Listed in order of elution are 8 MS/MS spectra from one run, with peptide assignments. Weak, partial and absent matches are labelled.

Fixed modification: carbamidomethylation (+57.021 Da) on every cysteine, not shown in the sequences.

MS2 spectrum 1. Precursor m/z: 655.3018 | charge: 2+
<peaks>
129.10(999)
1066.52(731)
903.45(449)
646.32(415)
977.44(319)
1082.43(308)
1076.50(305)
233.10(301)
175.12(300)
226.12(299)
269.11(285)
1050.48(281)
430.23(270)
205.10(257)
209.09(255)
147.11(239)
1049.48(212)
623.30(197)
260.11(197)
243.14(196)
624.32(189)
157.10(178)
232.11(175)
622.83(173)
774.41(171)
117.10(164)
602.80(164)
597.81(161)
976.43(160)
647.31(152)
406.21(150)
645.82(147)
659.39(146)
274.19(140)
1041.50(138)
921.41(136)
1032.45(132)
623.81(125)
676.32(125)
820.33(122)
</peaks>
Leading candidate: KVFDANCDNAR
Confidence in the match: fair, 80%
Also possible: something unlisted [speculative, 20%]
Peak assignments:
<peaks>
129.10(999) "unknown"
1066.52(731) "unknown"
903.45(449) "unknown"
646.32(415) "unknown"
977.44(319) "unknown"
1082.43(308) "y9"
1076.50(305) "unknown"
233.10(301) "unknown"
175.12(300) "y1"
226.12(299) "unknown"
269.11(285) "unknown"
1050.48(281) "unknown"
430.23(270) "unknown"
205.10(257) "unknown"
209.09(255) "unknown"
147.11(239) "unknown"
1049.48(212) "unknown"
623.30(197) "unknown"
260.11(197) "unknown"
243.14(196) "unknown"
624.32(189) "unknown"
157.10(178) "unknown"
232.11(175) "unknown"
622.83(173) "unknown"
774.41(171) "unknown"
117.10(164) "unknown"
602.80(164) "unknown"
597.81(161) "unknown"
976.43(160) "unknown"
647.31(152) "unknown"
406.21(150) "unknown"
645.82(147) "unknown"
659.39(146) "unknown"
274.19(140) "unknown"
1041.50(138) "unknown"
921.41(136) "unknown"
1032.45(132) "unknown"
623.81(125) "unknown"
676.32(125) "unknown"
820.33(122) "y7"
</peaks>

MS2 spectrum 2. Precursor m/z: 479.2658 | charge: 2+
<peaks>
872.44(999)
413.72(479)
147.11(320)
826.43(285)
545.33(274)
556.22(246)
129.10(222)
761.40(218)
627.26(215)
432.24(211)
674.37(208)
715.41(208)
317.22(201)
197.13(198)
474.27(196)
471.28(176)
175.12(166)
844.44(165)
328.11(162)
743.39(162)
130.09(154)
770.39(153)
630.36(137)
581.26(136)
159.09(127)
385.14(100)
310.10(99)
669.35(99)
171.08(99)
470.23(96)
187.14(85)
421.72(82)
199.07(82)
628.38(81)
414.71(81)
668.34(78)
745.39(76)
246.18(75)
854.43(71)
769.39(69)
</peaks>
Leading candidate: LT(-h2o)SEIDAVK
Confidence in the match: good, 85%
Also possible: something unlisted [speculative, 15%]
Peak assignments:
<peaks>
872.44(999) "unknown"
413.72(479) "y8-H2O++"
147.11(320) "y1"
826.43(285) "y8-H2O"
545.33(274) "y5"
556.22(246) "unknown"
129.10(222) "y1-H2O"
761.40(218) "y7"
627.26(215) "unknown"
432.24(211) "y4"
674.37(208) "y6"
715.41(208) "unknown"
317.22(201) "y3"
197.13(198) "b2"
474.27(196) "unknown"
471.28(176) "unknown"
175.12(166) "unknown"
844.44(165) "y8"
328.11(162) "unknown"
743.39(162) "y7-H2O"
130.09(154) "y1-NH3"
770.39(153) "unknown"
630.36(137) "unknown"
581.26(136) "unknown"
159.09(127) "unknown"
385.14(100) "unknown"
310.10(99) "unknown"
669.35(99) "unknown"
171.08(99) "internal T(-h2o)S"
470.23(96) "unknown"
187.14(85) "unknown"
421.72(82) "unknown"
199.07(82) "unknown"
628.38(81) "unknown"
414.71(81) "unknown"
668.34(78) "unknown"
745.39(76) "unknown"
246.18(75) "y2"
854.43(71) "unknown"
769.39(69) "unknown"
</peaks>

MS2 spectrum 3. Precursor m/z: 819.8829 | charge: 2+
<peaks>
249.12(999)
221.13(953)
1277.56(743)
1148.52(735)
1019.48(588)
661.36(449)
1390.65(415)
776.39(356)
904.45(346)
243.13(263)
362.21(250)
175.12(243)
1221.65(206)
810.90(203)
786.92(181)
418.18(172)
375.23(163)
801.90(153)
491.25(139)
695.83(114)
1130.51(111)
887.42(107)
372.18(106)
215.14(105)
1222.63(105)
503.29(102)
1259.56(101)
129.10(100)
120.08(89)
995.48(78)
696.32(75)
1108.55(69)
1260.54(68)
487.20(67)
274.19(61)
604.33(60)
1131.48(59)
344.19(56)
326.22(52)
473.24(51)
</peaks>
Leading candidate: TFLEEDQN(deam)GTQTVR
Confidence in the match: firm, 99%
Peak assignments:
<peaks>
249.12(999) "b2"
221.13(953) "a2"
1277.56(743) "y11"
1148.52(735) "y10"
1019.48(588) "y9"
661.36(449) "y6"
1390.65(415) "y12"
776.39(356) "y7"
904.45(346) "y8"
243.13(263) "internal LE"
362.21(250) "b3"
175.12(243) "y1"
1221.65(206) "unknown"
810.90(203) "unknown"
786.92(181) "unknown"
418.18(172) "unknown"
375.23(163) "y3"
801.90(153) "unknown"
491.25(139) "b4"
695.83(114) "y12++"
1130.51(111) "y10-H2O"
887.42(107) "y8-NH3"
372.18(106) "internal LEE"
215.14(105) "internal LE-CO"
1222.63(105) "unknown"
503.29(102) "y4"
1259.56(101) "y11-H2O"
129.10(100) "unknown"
120.08(89) "immonium F"
995.48(78) "unknown"
696.32(75) "unknown"
1108.55(69) "unknown"
1260.54(68) "y11-NH3"
487.20(67) "internal LEED"
274.19(61) "y2"
604.33(60) "unknown"
1131.48(59) "y10-NH3"
344.19(56) "b3-H2O"
326.22(52) "unknown"
473.24(51) "b4-H2O"
</peaks>

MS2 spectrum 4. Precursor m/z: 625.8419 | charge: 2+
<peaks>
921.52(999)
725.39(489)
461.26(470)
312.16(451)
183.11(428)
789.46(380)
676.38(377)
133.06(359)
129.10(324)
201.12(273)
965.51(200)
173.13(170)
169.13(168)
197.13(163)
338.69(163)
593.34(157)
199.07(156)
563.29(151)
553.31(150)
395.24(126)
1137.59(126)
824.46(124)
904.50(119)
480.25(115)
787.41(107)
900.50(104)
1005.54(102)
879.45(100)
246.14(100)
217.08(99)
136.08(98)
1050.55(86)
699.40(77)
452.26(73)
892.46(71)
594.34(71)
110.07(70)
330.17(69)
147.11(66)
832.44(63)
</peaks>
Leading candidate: LSEPVTAGHLIN
Confidence in the match: firm, 99%
Peak assignments:
<peaks>
921.52(999) "y9"
725.39(489) "y7"
461.26(470) "y9++"
312.16(451) "b3-H2O"
183.11(428) "b2-H2O"
789.46(380) "unknown"
676.38(377) "unknown"
133.06(359) "y1"
129.10(324) "unknown"
201.12(273) "b2"
965.51(200) "unknown"
173.13(170) "a2"
169.13(168) "internal PV-CO"
197.13(163) "internal PV"
338.69(163) "unknown"
593.34(157) "unknown"
199.07(156) "internal SE-H2O"
563.29(151) "internal PVTAGH"
553.31(150) "y5"
395.24(126) "unknown"
1137.59(126) "y11"
824.46(124) "y8"
904.50(119) "y9-NH3"
480.25(115) "unknown"
787.41(107) "unknown"
900.50(104) "unknown"
1005.54(102) "b10"
879.45(100) "unknown"
246.14(100) "y2"
217.08(99) "internal SE"
136.08(98) "unknown"
1050.55(86) "y10"
699.40(77) "unknown"
452.26(73) "y9-H2O++"
892.46(71) "b9"
594.34(71) "unknown"
110.07(70) "immonium H"
330.17(69) "b3"
147.11(66) "unknown"
832.44(63) "unknown"
</peaks>

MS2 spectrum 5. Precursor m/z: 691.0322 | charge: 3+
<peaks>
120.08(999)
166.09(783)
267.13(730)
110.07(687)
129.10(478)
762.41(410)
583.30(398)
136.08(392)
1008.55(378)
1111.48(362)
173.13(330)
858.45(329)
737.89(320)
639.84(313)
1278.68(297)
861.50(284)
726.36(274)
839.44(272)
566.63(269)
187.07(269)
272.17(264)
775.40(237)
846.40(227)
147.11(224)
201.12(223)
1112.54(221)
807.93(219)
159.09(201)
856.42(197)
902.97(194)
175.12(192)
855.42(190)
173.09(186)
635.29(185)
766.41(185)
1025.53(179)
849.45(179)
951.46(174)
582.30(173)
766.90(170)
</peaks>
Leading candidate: SLKDEDVLQHLPVGTTATF
Confidence in the match: good, 85%
Also possible: something unlisted [speculative, 15%]
Peak assignments:
<peaks>
120.08(999) "immonium F"
166.09(783) "y1"
267.13(730) "y2"
110.07(687) "immonium H"
129.10(478) "unknown"
762.41(410) "unknown"
583.30(398) "b10++"
136.08(392) "unknown"
1008.55(378) "unknown"
1111.48(362) "unknown"
173.13(330) "a2"
858.45(329) "b16-H2O++"
737.89(320) "b13++"
639.84(313) "b11++"
1278.68(297) "b11"
861.50(284) "unknown"
726.36(274) "unknown"
839.44(272) "unknown"
566.63(269) "unknown"
187.07(269) "unknown"
272.17(264) "unknown"
775.40(237) "y8-H2O"
846.40(227) "unknown"
147.11(224) "unknown"
201.12(223) "b2"
1112.54(221) "unknown"
807.93(219) "b15-H2O++"
159.09(201) "unknown"
856.42(197) "unknown"
902.97(194) "b17++"
175.12(192) "unknown"
855.42(190) "unknown"
173.09(186) "internal TA"
635.29(185) "unknown"
766.41(185) "b14++"
1025.53(179) "y10-H2O"
849.45(179) "unknown"
951.46(174) "unknown"
582.30(173) "unknown"
766.90(170) "unknown"
</peaks>

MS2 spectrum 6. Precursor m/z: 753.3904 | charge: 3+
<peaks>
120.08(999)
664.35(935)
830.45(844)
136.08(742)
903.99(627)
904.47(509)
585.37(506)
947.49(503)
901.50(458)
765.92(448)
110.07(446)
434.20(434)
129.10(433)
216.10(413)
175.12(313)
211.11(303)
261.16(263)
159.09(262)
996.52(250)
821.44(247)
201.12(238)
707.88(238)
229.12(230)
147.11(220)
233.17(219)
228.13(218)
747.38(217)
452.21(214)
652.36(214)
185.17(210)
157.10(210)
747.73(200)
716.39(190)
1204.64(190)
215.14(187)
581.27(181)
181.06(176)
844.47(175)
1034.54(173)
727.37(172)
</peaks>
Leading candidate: LN(-nh3)GPSFEVQVGLHELLGHGSGK
Confidence in the match: speculative, 30%
Also possible: something unlisted [fair, 70%]
Peak assignments:
<peaks>
120.08(999) "immonium F"
664.35(935) "y19+++"
830.45(844) "y16++"
136.08(742) "unknown"
903.99(627) "y17++"
904.47(509) "unknown"
585.37(506) "unknown"
947.49(503) "y18++"
901.50(458) "unknown"
765.92(448) "y15++"
110.07(446) "immonium H"
434.20(434) "b5-H2O"
129.10(433) "y1-H2O"
216.10(413) "unknown"
175.12(313) "unknown"
211.11(303) "b2"
261.16(263) "unknown"
159.09(262) "unknown"
996.52(250) "unknown"
821.44(247) "y16-H2O++"
201.12(238) "internal EV-CO"
707.88(238) "y14-NH3++"
229.12(230) "internal EV"
147.11(220) "y1"
233.17(219) "unknown"
228.13(218) "internal VQ"
747.38(217) "parent-H2O+++"
452.21(214) "b5"
652.36(214) "y13++"
185.17(210) "unknown"
157.10(210) "internal VG"
747.73(200) "parent-NH3+++"
716.39(190) "y14++"
1204.64(190) "y12"
215.14(187) "unknown"
581.27(181) "b6-H2O"
181.06(176) "unknown"
844.47(175) "unknown"
1034.54(173) "y10"
727.37(172) "unknown"
</peaks>

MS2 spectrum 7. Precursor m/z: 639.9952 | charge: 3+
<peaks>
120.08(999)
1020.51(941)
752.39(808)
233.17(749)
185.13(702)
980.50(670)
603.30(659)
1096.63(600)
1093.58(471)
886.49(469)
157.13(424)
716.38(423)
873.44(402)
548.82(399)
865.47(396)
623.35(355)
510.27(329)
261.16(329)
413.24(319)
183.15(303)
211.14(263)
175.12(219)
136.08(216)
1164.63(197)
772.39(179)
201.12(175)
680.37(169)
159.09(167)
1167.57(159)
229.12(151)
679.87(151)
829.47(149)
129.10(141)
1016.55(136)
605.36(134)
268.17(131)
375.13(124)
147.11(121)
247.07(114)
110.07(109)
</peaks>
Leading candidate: MDQEGFLPIGLIGSFHR isolated at M+1
Confidence in the match: firm, 99%
Peak assignments:
<peaks>
120.08(999) "immonium F"
1020.51(941) "unknown"
752.39(808) "unknown"
233.17(749) "unknown"
185.13(702) "unknown"
980.50(670) "unknown"
603.30(659) "y5"
1096.63(600) "y10"
1093.58(471) "unknown"
886.49(469) "y8"
157.13(424) "unknown"
716.38(423) "y6"
873.44(402) "unknown"
548.82(399) "y10++"
865.47(396) "unknown"
623.35(355) "unknown"
510.27(329) "unknown"
261.16(329) "unknown"
413.24(319) "unknown"
183.15(303) "unknown"
211.14(263) "unknown"
175.12(219) "y1"
136.08(216) "unknown"
1164.63(197) "unknown"
772.39(179) "unknown"
201.12(175) "unknown"
680.37(169) "unknown"
159.09(167) "unknown"
1167.57(159) "unknown"
229.12(151) "unknown"
679.87(151) "unknown"
829.47(149) "y7"
129.10(141) "unknown"
1016.55(136) "unknown"
605.36(134) "y11++"
268.17(131) "internal PIG"
375.13(124) "b3"
147.11(121) "unknown"
247.07(114) "b2"
110.07(109) "immonium H"
</peaks>

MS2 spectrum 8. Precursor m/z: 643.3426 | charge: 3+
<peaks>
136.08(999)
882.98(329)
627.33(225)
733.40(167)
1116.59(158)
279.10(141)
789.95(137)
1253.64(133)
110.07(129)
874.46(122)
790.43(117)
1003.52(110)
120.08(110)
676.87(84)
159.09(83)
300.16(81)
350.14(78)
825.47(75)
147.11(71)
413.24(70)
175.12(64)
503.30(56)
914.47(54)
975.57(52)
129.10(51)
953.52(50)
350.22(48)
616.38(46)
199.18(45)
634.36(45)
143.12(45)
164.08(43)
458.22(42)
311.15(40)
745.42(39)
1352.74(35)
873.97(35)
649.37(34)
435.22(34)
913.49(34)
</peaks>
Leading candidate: YN(deam)AILVHLEEELTNLR
Confidence in the match: firm, 99%
Peak assignments:
<peaks>
136.08(999) "immonium Y"
882.98(329) "y15++"
627.33(225) "y10++"
733.40(167) "y12++"
1116.59(158) "y9"
279.10(141) "b2"
789.95(137) "y13++"
1253.64(133) "y10"
110.07(129) "immonium H"
874.46(122) "y7"
790.43(117) "unknown"
1003.52(110) "y8"
120.08(110) "unknown"
676.87(84) "y11++"
159.09(83) "unknown"
300.16(81) "internal N(deam)AI"
350.14(78) "b3"
825.47(75) "y14++"
147.11(71) "unknown"
413.24(70) "internal N(deam)AIL"
175.12(64) "y1"
503.30(56) "y4"
914.47(54) "unknown"
975.57(52) "unknown"
129.10(51) "unknown"
953.52(50) "unknown"
350.22(48) "internal LVH"
616.38(46) "y5"
199.18(45) "unknown"
634.36(45) "unknown"
143.12(45) "unknown"
164.08(43) "unknown"
458.22(42) "internal ELTN"
311.15(40) "unknown"
745.42(39) "y6"
1352.74(35) "unknown"
873.97(35) "y15-H2O++"
649.37(34) "unknown"
435.22(34) "unknown"
913.49(34) "unknown"
</peaks>

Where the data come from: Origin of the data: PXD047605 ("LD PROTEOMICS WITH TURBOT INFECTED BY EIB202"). The analysed material came from Scophthalmus maximus. The sample: material: liver lipid droplets; time: 48 hours post-injection; treatment: PBS injection (control). The proteins underwent trypsin digestion. Acquisition: HCD on Q Exactive HF.